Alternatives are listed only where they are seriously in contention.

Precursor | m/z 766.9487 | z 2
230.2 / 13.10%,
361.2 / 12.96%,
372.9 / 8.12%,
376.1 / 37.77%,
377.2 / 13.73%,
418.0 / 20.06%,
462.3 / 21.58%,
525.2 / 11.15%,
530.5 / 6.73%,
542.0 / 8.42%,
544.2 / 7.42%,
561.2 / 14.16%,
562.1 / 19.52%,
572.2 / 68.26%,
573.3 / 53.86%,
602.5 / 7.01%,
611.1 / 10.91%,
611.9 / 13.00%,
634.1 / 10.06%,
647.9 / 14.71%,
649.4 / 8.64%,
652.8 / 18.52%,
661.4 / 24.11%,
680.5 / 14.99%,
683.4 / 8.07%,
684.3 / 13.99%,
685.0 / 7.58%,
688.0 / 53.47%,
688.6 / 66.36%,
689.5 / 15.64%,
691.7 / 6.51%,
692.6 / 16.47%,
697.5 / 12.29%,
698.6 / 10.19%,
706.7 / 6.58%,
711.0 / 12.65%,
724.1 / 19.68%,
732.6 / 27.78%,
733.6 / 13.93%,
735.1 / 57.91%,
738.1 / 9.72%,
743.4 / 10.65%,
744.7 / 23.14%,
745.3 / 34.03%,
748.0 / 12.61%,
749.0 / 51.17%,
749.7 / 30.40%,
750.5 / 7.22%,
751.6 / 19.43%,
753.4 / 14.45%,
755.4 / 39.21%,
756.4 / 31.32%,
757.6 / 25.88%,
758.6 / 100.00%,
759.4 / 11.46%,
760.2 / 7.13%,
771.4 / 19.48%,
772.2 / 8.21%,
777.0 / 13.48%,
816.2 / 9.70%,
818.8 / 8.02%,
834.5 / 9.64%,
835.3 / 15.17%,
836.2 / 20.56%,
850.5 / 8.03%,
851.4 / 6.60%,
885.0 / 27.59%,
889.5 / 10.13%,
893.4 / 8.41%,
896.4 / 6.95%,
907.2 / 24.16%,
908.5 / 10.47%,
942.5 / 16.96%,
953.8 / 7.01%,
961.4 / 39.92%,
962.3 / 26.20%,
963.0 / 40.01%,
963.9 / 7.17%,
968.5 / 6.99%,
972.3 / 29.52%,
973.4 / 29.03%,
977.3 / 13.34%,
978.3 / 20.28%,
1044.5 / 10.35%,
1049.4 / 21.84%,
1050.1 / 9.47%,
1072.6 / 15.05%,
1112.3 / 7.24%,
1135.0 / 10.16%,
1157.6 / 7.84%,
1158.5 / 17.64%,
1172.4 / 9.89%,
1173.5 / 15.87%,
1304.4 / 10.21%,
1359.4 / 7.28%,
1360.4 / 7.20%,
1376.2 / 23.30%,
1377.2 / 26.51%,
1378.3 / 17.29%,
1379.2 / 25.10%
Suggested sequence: [TMT6plex]-MTVSQGQPVK[TMT6plex] (good)
Chemical formula: C61[13C]8H119N15[15N]2O19S
Theoretical neutral mass: 1531.8798 Da
Precursor error: +2.0 ppm
Share of listed intensity explained: 15%
Bonds covered: 5 of 9
Protein match: Tyrosine-protein kinase receptor TYRO3 (Tyro3, P55144)
Location: 42-51
Species: Mus musculus
Residues the ladder does not order: S4-Q7, P8-V9
Annotated peaks: {"b1": 361.2, "y1": 376.1, "y1 13C": 377.2, "b2": 462.3, "b3-NH3": 544.2, "b3": 561.2, "y3": 572.2, "b7": 961.4, "b7 13C": 962.3, "y7": 972.3, "b9": 1157.6, "y9": 1172.4}

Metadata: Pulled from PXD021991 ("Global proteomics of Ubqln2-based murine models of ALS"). Species listed for the study: Homo sapiens and Mus musculus. Recorded for this sample: material: hippocampus; tmt channels: Ubqln2 knockout and wild type littermates mixed; method: TMT10-plex SPS-MS3, Orbitrap Fusion; fraction: 11. The digestion used trypsin. MS2 fragmentation method: CID. The fragment scans are low resolution (about ±0.5 m/z).